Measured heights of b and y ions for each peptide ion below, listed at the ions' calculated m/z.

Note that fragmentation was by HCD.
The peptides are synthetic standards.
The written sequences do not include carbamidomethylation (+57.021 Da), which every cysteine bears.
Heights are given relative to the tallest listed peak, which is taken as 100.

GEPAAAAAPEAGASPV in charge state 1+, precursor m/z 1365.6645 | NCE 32
187.071  5 b2 | 215.139  48 y2 | 284.124  12 b3 | 302.171  17 y3 | 355.161  44 b4 | 426.198  100 b5 |
430.230  3 y5 | 497.235  71 b6 | 501.267  14 y6 | 568.273  89 b7 | 639.310  90 b8 | 727.362  89 y8 |
736.362  6 b9 | 798.399  12 y9 | 865.405  5 b10 | 936.442  5 b11 | 1064.501  4 b13 | 1151.533  5 b14

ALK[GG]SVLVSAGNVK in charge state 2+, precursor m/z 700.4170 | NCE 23
147.113  10 y1 | 185.128  6 b2 | 417.246  9 y4 | 427.266  69 b3 | 488.283  9 y5 | 514.298  12 b4 |
575.315  55 y6 | 608.356  100 y11++ | 613.367  22 b5 | 674.383  31 y7 | 726.451  19 b6 | 787.467  59 y8 |
825.519  35 b7 | 886.536  27 y9 | 912.551  10 b8 | 973.568  90 y10 | 983.588  6 b9 | 1215.706  10 y11

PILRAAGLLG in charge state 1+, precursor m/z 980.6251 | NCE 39
189.123  4 y2 | 211.144  100 b2 | 324.228  18 b3 | 480.329  45 b4 | 551.366  8 b5 | 622.404  3 b6 |
657.404  10 y7 | 679.425  10 b7 | 770.488  7 y8 | 792.509  9 b8 | 883.572  3 y9 | 905.593  6 b9

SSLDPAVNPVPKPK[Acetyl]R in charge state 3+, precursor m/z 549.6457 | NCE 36
175.071  20 b2 | 175.119  5 y1 | 288.155  3 b3 | 334.216  10 y5++ | 403.182  9 b4 | 432.277  9 y7++ |
442.277  16 y3 | 489.298  13 y8++ | 538.832  12 y9++ | 570.372  2 y4 | 574.351  11 y10++ | 622.877  55 y11++ |
667.425  100 y5 | 680.391  8 y12++ | 766.493  8 y6 | 784.384  3 b8 | 863.546  80 y7 | 977.589  39 y8 |
1076.657  8 y9 | 1147.695  1 y10

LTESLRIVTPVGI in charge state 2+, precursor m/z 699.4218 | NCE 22
132.102  3 y1 | 189.123  20 y2 | 215.139  6 b2 | 288.192  2 y3 | 385.245  100 y4 | 431.214  1 b4 |
486.292  65 y5 | 507.303  9 b9++ | 544.298  1 b5 | 555.830  26 b10++ | 585.361  3 y6 | 592.356  2 y11++ |
605.364  31 b11++ | 633.874  22 b12++ | 642.880  1 y12++ | 698.445  2 y7 | 700.399  3 b6 | 813.483  4 b7 |
854.546  4 y8 | 912.551  49 b8 | 967.630  1 y9 | 1013.599  68 b9 | 1054.662  3 y10 | 1183.704  5 y11 |
1209.720  14 b11 | 1266.742  5 b12

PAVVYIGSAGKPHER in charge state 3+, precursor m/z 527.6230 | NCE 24
169.097  38 b2 | 175.119  3 y1 | 268.166  29 b3 | 362.198  2 y6++ | 367.234  10 b4 | 441.233  2 y8++ |
469.744  12 y9++ | 526.286  18 y10++ | 530.297  9 b5 | 538.273  29 y4 | 607.817  60 y11++ | 643.381  2 b6 |
657.352  65 y12++ | 703.875  2 b14++ | 706.886  100 y13++ | 723.390  6 y6 | 742.404  52 y14++ | 794.427  2 y7 |
938.480  7 y9

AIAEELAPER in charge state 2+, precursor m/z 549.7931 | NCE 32
175.119  9 y1 | 185.128  42 b2 | 256.166  14 b3 | 385.208  5 b4 | 401.214  34 y3 | 472.251  40 y4 |
514.251  7 b5 | 585.336  35 y5 | 627.335  1 b6 | 714.378  44 y6 | 843.421  35 y7 | 914.458  100 y8

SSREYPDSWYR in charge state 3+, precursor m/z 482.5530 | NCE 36
175.071  5 b2 | 175.119  39 y1 | 230.611  2 b4++ | 312.143  2 b5++ | 331.172  24 b3 | 338.182  59 y2 |
360.669  3 b6++ | 412.190  4 y6++ | 460.215  72 b4 | 524.262  38 y3 | 611.294  100 y4 | 623.278  88 b5 |
679.810  3 y10++ | 726.321  59 y5 | 823.373  22 y6 | 835.358  24 b7 | 922.390  3 b8